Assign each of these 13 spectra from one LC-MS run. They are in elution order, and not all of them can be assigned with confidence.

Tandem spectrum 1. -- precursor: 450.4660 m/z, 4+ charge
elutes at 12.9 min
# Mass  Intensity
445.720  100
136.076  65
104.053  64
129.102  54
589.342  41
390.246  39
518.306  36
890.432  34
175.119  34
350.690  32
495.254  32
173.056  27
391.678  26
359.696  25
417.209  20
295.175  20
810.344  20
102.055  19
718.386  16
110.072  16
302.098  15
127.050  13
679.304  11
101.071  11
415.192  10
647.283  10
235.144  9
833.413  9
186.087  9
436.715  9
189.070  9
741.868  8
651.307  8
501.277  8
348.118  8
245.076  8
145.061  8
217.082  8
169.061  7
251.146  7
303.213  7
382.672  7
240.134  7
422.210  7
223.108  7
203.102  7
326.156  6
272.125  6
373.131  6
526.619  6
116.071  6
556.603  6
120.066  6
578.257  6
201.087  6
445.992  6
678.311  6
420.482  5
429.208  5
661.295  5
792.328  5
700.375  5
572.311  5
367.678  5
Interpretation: MGQKDSYVGDEAQSKR
Certainty: 99%
Also possible: -
Error: +1.8 ppm | Order not shown by the fragments: K4-S6
Fragment assignments: immonium Q at 101.071, immonium E at 102.055, immonium M at 104.053, immonium Y at 136.076, int GD-CO at 145.061, int GD at 173.056, y(1) at 175.119, int GQ at 186.087, b(2) at 189.070, int EA at 201.087, int DE-CO at 217.082, y(6)+++ at 240.134, int DE at 245.076, y(4)-NH3++ at 251.146, int VGD at 272.125, y(5)++ at 295.175, int GDE at 302.098, y(2) at 303.213, y(6)-H2O++ at 350.690, y(6)++ at 359.696, y(3) at 390.246, y(7)++ at 417.209, int GQKD at 429.208, y(8)-H2O++ at 436.715, y(8)++ at 445.720, y(9)++ at 495.254, y(4)-NH3 at 501.277, y(4) at 518.306, y(15)+++ at 556.603, y(5)-NH3 at 572.311, y(5) at 589.342, b(6) at 647.283, y(6)-H2O at 700.375, y(6) at 718.386, y(13)++ at 741.868, b(7)-H2O at 792.328, b(7) at 810.344, y(7) at 833.413, y(8) at 890.432

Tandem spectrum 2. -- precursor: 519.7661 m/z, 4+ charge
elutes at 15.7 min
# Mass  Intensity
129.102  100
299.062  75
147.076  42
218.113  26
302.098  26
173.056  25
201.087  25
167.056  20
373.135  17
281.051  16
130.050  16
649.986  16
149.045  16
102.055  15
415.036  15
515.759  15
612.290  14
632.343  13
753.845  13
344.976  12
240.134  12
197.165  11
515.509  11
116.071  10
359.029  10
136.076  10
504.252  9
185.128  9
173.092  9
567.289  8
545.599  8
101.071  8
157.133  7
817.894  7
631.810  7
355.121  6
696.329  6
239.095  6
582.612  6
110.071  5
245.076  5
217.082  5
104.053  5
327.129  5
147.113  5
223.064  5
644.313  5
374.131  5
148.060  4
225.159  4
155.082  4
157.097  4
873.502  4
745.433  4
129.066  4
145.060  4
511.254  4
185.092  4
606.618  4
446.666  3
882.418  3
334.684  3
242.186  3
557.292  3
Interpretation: KLAEKDEEMEQIKRNSQ
Certainty: 99%
Also possible: -
Error: +1.7 ppm | Order not shown by the fragments: M9-Q11, R14-S16
Fragment assignments: immonium Q at 101.071, immonium E at 102.055, immonium M at 104.053, y(1)-H2O at 129.066, y(1)-NH3 at 130.050, y(1) at 147.076, y(2)-NH3 at 217.082, b(2)-NH3 at 225.159, b(2) at 242.186, b(6)-NH3++ at 334.684, y(4) at 504.252, prec-NH3++++ at 515.509, prec-NH3++++ M+1 at 515.759, y(13)+++ at 545.599, y(9)++ at 567.289, y(15)+++ at 612.290, y(10)++ at 631.810, y(5) at 632.343, y(16)+++ at 649.986, y(11)++ at 696.329, y(6) at 745.433, y(12)++ at 753.845, y(13)++ at 817.894, y(14)++ at 882.418

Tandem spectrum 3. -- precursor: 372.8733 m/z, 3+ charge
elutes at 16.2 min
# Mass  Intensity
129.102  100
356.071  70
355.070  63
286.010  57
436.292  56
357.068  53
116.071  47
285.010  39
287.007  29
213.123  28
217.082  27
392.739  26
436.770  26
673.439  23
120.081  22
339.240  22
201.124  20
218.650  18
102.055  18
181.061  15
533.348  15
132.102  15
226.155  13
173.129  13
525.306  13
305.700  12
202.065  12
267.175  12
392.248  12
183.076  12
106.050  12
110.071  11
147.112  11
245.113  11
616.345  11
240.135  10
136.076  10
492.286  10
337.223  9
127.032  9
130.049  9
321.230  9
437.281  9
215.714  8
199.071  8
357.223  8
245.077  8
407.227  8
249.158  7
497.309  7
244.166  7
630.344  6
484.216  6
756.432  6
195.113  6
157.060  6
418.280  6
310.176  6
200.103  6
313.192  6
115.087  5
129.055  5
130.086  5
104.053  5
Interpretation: DEAQSKRGIL
Certainty: 75%
Also possible: -
Fragment assignments: immonium E at 102.055, y(1) at 132.102, a(2) at 217.082, b(2) at 245.077, y(6)++ at 337.223, y(7)-H2O++ at 392.248, y(7)-NH3++ at 392.739, y(8)++ at 436.770, y(9)-H2O++ at 492.286, y(6) at 673.439

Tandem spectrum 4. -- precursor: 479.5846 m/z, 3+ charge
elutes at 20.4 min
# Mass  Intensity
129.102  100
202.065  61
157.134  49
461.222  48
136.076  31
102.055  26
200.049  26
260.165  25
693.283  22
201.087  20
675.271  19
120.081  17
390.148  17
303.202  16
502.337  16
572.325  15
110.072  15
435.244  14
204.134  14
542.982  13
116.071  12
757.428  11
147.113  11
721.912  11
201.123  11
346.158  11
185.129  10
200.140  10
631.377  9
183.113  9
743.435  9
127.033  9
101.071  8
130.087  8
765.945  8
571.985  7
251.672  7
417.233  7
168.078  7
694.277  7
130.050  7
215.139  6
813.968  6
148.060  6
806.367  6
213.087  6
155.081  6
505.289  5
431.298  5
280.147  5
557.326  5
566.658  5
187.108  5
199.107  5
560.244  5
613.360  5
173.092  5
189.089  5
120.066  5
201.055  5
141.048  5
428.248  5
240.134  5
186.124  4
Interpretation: EERYDLEAKVGK
Certainty: 99%
Also possible: -
Error: +0.9 ppm | Source protein: Troponin I (B9VJM2) | Order not shown by the fragments: E1-D5
Fragment assignments: a(1) at 102.055, y(1)-H2O at 129.102, y(1)-NH3 at 130.087, immonium Y at 136.076, y(1) at 147.113, y(2)-H2O at 186.124, y(2)-NH3 at 187.108, y(2) at 204.134, y(5)++ at 251.672, y(3) at 303.202, int EAKV at 428.248, y(4) at 431.298, y(5) at 502.337, b(4)-H2O at 560.244, y(6) at 631.377, b(5)-H2O at 675.271, b(5) at 693.283, b(6) at 806.367

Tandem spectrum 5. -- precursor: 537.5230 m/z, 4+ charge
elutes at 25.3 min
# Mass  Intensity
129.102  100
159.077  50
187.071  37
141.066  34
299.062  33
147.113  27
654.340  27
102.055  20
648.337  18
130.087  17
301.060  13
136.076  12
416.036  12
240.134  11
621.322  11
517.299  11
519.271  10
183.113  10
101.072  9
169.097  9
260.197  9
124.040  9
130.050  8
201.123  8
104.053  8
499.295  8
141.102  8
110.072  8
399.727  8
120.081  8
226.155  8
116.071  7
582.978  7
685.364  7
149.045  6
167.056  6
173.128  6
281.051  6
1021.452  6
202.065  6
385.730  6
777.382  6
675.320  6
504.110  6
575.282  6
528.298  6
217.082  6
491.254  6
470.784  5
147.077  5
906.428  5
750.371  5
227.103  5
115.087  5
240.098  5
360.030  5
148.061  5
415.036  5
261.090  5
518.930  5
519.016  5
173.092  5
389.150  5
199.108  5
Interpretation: GEVDRKLAEKDEEMEQIK
Certainty: 99%
Also possible: -
Error: +2.5 ppm | Order not shown by the fragments: G1-E2, V3-D4, R5-K6, A8-E9, E15-Q16
Fragment assignments: immonium Q at 101.072, immonium E at 102.055, immonium M at 104.053, y(1)-H2O at 129.102, y(1)-NH3 at 130.087, y(1) at 147.113, a(2) at 159.077, b(2) at 187.071, y(2) at 260.197, int MEQ at 389.150, b(7)++ at 399.727, b(9)-NH3++ at 491.254, y(4) at 517.299, y(9)++ at 575.282, y(14)+++ at 582.978, b(11)++ at 621.322, y(5) at 648.337, y(16)+++ at 654.340, y(11)++ at 675.320, b(6) at 685.364, b(13)++ at 750.371, y(6) at 777.382, y(7) at 906.428, y(8) at 1021.452

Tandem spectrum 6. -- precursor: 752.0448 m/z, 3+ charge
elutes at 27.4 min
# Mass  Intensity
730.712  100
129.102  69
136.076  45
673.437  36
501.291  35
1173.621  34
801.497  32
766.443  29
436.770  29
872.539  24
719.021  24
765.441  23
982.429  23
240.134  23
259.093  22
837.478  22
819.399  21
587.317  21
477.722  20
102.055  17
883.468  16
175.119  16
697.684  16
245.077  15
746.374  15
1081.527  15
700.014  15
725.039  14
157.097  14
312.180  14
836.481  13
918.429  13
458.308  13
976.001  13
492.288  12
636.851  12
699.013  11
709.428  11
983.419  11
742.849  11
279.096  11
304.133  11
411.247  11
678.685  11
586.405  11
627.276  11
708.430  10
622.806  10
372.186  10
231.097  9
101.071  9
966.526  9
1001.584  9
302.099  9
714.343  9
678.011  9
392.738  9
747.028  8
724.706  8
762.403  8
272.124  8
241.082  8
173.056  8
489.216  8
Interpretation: VGM(+15.99)GQKDSYVGDEAQSKRGIL
Certainty: 99%
Also possible: -
Error: +2.9 ppm | Order not shown by the fragments: G4-Q5, K6-Y9, G11-D12, R18-L21
Fragment assignments: immonium Q at 101.071, immonium E at 102.055, a(2) at 129.102, immonium Y at 136.076, b(2) at 157.097, int GD at 173.056, b(3)-CH4SO at 240.134, int DE at 245.077, int VGD at 272.124, int GDE at 302.099, b(3) at 304.133, int QKD at 372.186, y(7)-NH3++ at 392.738, y(8)++ at 436.770, y(4) at 458.308, b(5) at 489.216, y(9)-H2O++ at 492.288, y(9)++ at 501.291, y(5) at 586.405, y(11)++ at 587.317, b(12)++ at 627.276, y(12)++ at 636.851, y(6) at 673.437, y(19)+++ at 700.014, y(20)+++ at 719.021, prec-CH4SO+++ at 730.712, prec-NH3+++ at 746.374, y(7) at 801.497, y(8) at 872.539, y(16)++ at 883.468, b(9)-CH4SO at 918.429, y(18)++ at 976.001, b(9) at 982.429, y(9) at 1001.584, y(11) at 1173.621

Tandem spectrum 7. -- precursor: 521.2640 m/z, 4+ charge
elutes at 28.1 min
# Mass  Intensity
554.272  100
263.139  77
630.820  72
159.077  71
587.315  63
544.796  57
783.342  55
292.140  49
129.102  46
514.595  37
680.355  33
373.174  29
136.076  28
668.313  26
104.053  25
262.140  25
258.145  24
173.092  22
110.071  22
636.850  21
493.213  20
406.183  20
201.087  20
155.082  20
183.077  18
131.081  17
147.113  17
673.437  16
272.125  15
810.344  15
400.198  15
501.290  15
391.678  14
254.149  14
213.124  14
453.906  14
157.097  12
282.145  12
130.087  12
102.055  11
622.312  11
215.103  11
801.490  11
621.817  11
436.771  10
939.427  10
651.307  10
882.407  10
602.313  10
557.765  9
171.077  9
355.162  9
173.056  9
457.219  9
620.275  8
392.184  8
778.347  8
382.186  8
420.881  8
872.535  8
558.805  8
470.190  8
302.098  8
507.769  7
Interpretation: MGQKDSYVGDEAQSKRGIL
Certainty: 90%
Also possible: -
Error: +2.8 ppm | Order not shown by the fragments: M1-Y7, S14-L19
Fragment assignments: immonium E at 102.055, immonium M at 104.053, immonium Y at 136.076, y(8)++ at 436.771, y(9)++ at 501.290, y(10)++ at 558.805, y(11)++ at 587.315, y(12)++ at 636.850, y(6) at 673.437, y(7) at 801.490, b(7) at 810.344, y(8) at 872.535, b(16)-NH3++ at 882.407

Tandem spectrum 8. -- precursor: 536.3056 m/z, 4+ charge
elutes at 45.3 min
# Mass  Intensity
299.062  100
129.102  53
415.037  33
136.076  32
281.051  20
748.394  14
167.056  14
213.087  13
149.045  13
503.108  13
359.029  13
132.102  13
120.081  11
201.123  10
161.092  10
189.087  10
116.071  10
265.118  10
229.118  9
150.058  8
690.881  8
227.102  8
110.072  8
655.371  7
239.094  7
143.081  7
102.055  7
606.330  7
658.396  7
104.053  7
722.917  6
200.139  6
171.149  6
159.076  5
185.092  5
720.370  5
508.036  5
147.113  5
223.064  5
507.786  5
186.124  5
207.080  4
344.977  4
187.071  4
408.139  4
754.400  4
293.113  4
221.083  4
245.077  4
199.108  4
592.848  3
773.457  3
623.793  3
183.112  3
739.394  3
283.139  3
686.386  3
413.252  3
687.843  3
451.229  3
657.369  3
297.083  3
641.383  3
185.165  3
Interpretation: STGAAKAVGKVIPELNGKLTGM
Certainty: 90%
Also possible: -
Error: +2.5 ppm | Source protein: Glyceraldehyde-3-phosphate dehydrogenase (D7RF66) | Order not shown by the fragments: S1-T2, G3-V8, G9-E14, G17-T20
Fragment assignments: immonium E at 102.055, immonium M at 104.053, y(1) at 150.058, a(2) at 161.092, b(2) at 189.087, y(2) at 207.080, y(6) at 606.330, b(14)++ at 655.371, b(8) at 686.386, y(7) at 720.370

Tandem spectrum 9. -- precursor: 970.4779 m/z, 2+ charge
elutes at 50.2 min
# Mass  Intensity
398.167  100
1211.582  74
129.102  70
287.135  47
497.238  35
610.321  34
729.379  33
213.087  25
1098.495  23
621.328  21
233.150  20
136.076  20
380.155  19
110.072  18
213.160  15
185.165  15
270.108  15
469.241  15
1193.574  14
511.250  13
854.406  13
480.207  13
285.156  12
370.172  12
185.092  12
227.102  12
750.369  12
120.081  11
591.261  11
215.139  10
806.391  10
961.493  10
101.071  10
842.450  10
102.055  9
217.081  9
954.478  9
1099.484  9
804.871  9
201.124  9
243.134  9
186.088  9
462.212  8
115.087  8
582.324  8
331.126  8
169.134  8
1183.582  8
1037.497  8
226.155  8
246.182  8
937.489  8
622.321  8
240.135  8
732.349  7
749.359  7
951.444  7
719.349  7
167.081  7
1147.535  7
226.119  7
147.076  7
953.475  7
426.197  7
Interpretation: SSSSLEKSYELPDGQVIT
Certainty: 90%
Also possible: -
Error: -0.5 ppm | Order not shown by the fragments: S1-L5, Y9-E10, P12-Q15, I17-T18
Fragment assignments: immonium Q at 101.071, y(1)-H2O at 102.055, immonium Y at 136.076, a(2) at 147.076, y(2)-H2O at 215.139, y(2) at 233.150, int PDG at 270.108, int GQV at 285.156, b(4)-H2O at 331.126, int PDGQ at 398.167, b(5) at 462.212, int PDGQV at 497.238, b(6) at 591.261, int PDGQVI at 610.321, b(7) at 719.349, y(7) at 729.379, b(15)++ at 804.871, b(8) at 806.391, y(8) at 842.450, b(16)++ at 854.406, b(9)-H2O at 951.444, y(9)-H2O at 953.475, y(9)-NH3 at 954.478, b(10) at 1098.495, a(11) at 1183.582, b(11)-H2O at 1193.574, b(11) at 1211.582

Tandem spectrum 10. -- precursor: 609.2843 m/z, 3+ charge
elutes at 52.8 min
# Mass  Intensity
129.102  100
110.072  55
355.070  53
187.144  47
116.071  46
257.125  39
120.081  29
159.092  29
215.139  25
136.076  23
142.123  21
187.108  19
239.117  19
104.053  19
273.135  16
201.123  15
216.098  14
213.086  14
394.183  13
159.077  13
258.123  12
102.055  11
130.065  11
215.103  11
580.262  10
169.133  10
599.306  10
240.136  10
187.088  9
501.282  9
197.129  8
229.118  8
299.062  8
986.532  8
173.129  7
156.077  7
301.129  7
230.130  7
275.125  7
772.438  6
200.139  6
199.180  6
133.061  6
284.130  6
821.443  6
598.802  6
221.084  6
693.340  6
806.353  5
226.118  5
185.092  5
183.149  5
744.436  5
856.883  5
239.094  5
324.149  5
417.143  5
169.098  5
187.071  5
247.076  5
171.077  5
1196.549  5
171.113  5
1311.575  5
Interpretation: ITNWDDMEKIWHHT
Certainty: 99%
Also possible: -
Error: +3.1 ppm | Source protein: Skeletal muscle alpha-actin (Q6TKP3) | Order not shown by the fragments: N3-W4, D6-E8, H13-T14
Fragment assignments: y(1)-H2O at 102.055, immonium M at 104.053, immonium H at 110.072, immonium W at 159.092, a(2) at 187.144, b(2)-H2O at 197.129, b(2) at 215.139, y(2)-H2O at 239.117, y(2) at 257.125, y(3) at 394.183, int WDD at 417.143, y(4) at 580.262, y(5) at 693.340, y(12)++ at 806.353, y(6) at 821.443, y(13)++ at 856.883, y(9) at 1196.549, y(10) at 1311.575

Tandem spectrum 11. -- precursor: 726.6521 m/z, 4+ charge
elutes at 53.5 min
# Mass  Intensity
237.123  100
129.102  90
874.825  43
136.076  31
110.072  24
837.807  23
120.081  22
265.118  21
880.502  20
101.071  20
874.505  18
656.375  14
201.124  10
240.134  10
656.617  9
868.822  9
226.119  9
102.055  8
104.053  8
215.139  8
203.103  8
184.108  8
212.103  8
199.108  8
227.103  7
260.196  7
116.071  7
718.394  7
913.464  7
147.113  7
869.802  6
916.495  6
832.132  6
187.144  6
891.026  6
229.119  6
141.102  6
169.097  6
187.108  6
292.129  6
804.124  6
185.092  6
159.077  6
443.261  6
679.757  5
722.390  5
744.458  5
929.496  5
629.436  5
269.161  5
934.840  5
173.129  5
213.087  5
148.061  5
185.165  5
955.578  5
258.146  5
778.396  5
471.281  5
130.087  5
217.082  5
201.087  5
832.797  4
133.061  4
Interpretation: TYQTEEDKKNVVRLQDLVDKLQLK
Certainty: 90%
Also possible: -
Error: +1.0 ppm | Order not shown by the fragments: E5-D7, N10-V18, K20-Q22
Fragment assignments: immonium Q at 101.071, immonium E at 102.055, y(1)-H2O at 129.102, y(1)-NH3 at 130.087, immonium Y at 136.076, y(1) at 147.113, a(2) at 237.123, y(2) at 260.196, b(2) at 265.118, y(5) at 629.436, y(17)+++ at 679.757, prec-NH3++++ at 722.390, y(6) at 744.458, y(20)+++ at 804.124, y(21)+++ at 837.807, y(22)+++ at 880.502, y(15)++ at 891.026, y(23)+++ at 934.840

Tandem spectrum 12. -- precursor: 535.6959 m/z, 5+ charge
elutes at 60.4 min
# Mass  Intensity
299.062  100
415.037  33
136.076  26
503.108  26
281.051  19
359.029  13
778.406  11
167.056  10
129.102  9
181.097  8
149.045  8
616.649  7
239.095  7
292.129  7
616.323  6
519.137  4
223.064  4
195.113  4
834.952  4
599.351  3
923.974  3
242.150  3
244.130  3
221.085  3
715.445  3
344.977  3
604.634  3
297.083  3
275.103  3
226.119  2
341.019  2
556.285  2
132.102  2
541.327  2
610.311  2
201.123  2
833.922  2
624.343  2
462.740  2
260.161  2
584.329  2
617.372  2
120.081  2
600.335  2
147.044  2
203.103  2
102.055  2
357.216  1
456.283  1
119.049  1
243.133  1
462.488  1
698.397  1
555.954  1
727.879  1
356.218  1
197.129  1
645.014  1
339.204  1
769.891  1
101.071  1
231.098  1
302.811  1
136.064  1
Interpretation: YQTEEDKKNVVRLQDLVDKLQL
Certainty: 60%
Also possible: -
Fragment assignments: immonium Q at 101.071, immonium E at 102.055, y(1) at 132.102, immonium Y at 136.076, y(2)-H2O at 242.150, y(2)-NH3 at 243.133, y(2) at 260.161, b(2)-NH3 at 275.103, b(2) at 292.129, y(3)-NH3 at 356.218, y(10)-NH3++ at 584.329, y(5)-NH3 at 599.351, b(15)+++ at 616.323, y(6)-NH3 at 698.397, y(6) at 715.445, b(15)++ at 923.974

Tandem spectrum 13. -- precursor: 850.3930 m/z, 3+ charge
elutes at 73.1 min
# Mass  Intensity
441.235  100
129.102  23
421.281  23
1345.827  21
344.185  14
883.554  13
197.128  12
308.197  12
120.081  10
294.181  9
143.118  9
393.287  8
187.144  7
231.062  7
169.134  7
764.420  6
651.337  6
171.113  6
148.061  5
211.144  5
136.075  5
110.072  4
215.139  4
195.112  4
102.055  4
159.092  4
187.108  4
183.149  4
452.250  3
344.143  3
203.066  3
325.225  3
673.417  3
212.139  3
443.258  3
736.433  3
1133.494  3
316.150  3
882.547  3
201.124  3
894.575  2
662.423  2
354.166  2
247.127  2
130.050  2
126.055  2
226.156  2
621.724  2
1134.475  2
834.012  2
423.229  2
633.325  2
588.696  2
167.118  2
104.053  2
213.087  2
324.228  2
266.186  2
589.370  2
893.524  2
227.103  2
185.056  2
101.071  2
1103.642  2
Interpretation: GIITNWDDMEKIWHHTFYNE
Certainty: 60%
Also possible: -
Fragment assignments: immonium E at 102.055, immonium M at 104.053, immonium H at 110.072, immonium F at 120.081, y(1)-H2O at 130.050, immonium Y at 136.075, a(2) at 143.118, y(1) at 148.061, immonium W at 159.092, b(2) at 171.113, b(3)-H2O at 266.186, y(8) at 1133.494

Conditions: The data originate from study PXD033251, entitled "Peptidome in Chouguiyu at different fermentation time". The sample was sourced from Siniperca chuatsi. The study profiles the peptidome of Chouguiyu, a traditional fermented mandarin fish, after 0, 4 and 8 days of fermentation, with three samples per time point. It aims to identify ACE inhibitory peptides, their precursor proteins, and the microbes whose proteases may form them. Recorded for this sample: material: fermented fish (Chouguiyu); treatment: spontaneous fermentation; time: 8 days fermentation; extract: peptide extract (0.01 M HCl, ethanol deproteinised). These are peptides measured without any protease digest. Setup: Q Exactive HF, HCD.